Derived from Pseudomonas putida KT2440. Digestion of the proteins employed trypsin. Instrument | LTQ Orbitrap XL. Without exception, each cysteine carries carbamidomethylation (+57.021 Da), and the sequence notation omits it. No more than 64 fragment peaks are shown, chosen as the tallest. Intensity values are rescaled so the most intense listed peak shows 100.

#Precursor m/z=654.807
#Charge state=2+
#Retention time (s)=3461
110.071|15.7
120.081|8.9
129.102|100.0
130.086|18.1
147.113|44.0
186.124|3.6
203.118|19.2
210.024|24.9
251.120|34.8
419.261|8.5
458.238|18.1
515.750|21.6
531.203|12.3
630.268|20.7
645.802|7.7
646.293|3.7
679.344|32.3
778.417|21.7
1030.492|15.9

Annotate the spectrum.
147.113 = y(1); 419.261 = y(4); 679.344 = y(6); 778.417 = y(7); 458.238 = y(8)++; 1030.492 = y(9); 515.750 = y(9)++; 531.203 = b(4); 630.268 = b(5); 129.102 = y(1)-H2O; 130.086 = y(1)-NH3; 251.120 = a(2); 645.802 = parent-H2O++; 646.293 = parent-NH3++; 186.124 = internal-GK; 110.071 = immonium H; 120.081 = immonium F

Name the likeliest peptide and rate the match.
- FMN[Deamidated]HVMESGKK (0.98)

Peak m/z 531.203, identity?
m/z: 531.203 | Ion: b(4) | Description: the first 4 residues (FMNH), charge 1+

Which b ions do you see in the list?
b4 and b5.